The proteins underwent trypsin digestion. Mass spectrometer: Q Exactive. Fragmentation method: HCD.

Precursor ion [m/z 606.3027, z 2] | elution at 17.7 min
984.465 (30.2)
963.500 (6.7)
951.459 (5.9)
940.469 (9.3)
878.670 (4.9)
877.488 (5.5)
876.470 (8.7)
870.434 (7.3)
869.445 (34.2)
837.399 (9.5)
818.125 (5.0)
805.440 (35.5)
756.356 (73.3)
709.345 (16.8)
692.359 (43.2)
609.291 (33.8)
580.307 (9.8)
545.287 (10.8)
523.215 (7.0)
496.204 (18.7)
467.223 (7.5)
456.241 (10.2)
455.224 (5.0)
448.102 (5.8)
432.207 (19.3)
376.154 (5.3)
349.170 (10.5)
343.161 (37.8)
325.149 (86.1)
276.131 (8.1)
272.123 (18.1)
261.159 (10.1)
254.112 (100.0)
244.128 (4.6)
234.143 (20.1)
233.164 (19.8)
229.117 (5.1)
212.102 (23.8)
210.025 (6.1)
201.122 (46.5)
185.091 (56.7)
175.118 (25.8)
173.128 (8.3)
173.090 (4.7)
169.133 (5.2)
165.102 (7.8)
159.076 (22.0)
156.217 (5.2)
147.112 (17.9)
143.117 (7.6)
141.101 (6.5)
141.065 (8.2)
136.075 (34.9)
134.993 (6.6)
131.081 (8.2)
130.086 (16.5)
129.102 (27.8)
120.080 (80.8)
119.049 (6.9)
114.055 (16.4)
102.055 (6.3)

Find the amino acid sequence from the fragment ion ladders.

Precursor (2+) at m/z 606.3027: neutral mass 1210.591 Da.

The y ladder begins at 19.018 (water plus a proton) and is read from the C-terminus:
y1 147.112: +128.094 = K
y2 234.143: +87.031 = S
y3 349.170: +115.027 = D
y4 496.204: +147.034 = M(+15.99)
y5 609.291: +113.087 = L/I
y6 756.356: +147.065 = F
y7 869.445: +113.089 = L/I
y8 940.469: +71.024 = A
Remaining mass between the last y ion and MH+: 271.13 = a gap, perhaps D + R

b ions read from the N-terminal end; the starting point is a proton (1.007):
b1 114.055: +113.048 = A with the terminal +42.01
b2 185.091: +71.036 = A
b3 272.123: +87.032 = S
b4 343.161: +71.038 = A
b5 456.241: +113.080 = L/I

Match: [+42.0106]-AASAIFLM[+15.9949]DSK, calculated mass 1210.590 Da. Note that the steps do not separate L from I.

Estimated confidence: high
Fragment assignments: 114.055: b1+, 120.080: immonium F, 129.102: y1-H2O+, 130.086: y1-NH3+, 131.081: AS-CO internal, 141.065: AS-H2O internal, 147.112: y1+, 159.076: AS internal, 185.091: b2+, 233.164: IF-CO internal, 234.143: y2+, 244.128: a3+, 254.112: b3-H2O+, 261.159: IF internal, 272.123: b3+, 325.149: b4-H2O+, 343.161: b4+, 349.170: y3+, 376.154: LM[+15.9949]D internal, 432.207: y4-CH4SO+, 456.241: b5+, 496.204: y4+, 545.287: y5-CH4SO+, 609.291: y5+, 692.359: y6-CH4SO+, 756.356: y6+, 805.440: y7-CH4SO+, 869.445: y7+, 940.469: y8+